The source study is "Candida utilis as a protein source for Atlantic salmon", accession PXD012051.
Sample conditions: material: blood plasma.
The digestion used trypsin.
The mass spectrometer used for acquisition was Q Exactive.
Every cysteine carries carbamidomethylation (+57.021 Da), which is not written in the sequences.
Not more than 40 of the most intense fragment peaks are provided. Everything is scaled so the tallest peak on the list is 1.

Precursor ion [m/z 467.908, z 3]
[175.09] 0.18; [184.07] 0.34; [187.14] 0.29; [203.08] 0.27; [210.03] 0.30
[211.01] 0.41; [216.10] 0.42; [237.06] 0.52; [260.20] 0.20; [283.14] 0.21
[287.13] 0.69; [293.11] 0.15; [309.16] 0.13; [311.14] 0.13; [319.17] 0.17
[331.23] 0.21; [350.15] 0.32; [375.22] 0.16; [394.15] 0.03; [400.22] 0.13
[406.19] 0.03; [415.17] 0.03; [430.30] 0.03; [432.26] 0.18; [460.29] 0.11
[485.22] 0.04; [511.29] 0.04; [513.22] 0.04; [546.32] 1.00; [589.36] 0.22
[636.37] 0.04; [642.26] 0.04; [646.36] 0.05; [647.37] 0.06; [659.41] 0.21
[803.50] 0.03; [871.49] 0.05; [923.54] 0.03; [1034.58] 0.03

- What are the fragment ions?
  546.32 (y5) | 287.13 (SQA internal) | 350.15 (b3) | 203.08 (b2) | 331.23 (y3) | 659.41 (y6) | 260.20 (y2) | 175.09 (a2) | 400.22 (ISQA internal) | 871.49 (y8-H2O) | 485.22 (a4) | 513.22 (b4) | 642.26 (b5)

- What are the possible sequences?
  MAFYETISQAIK
ID confidence: high, 99%

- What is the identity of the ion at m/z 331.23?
  m/z 331.23 is assigned as y3, that is, the last 3 residues (AIK), charge 1+.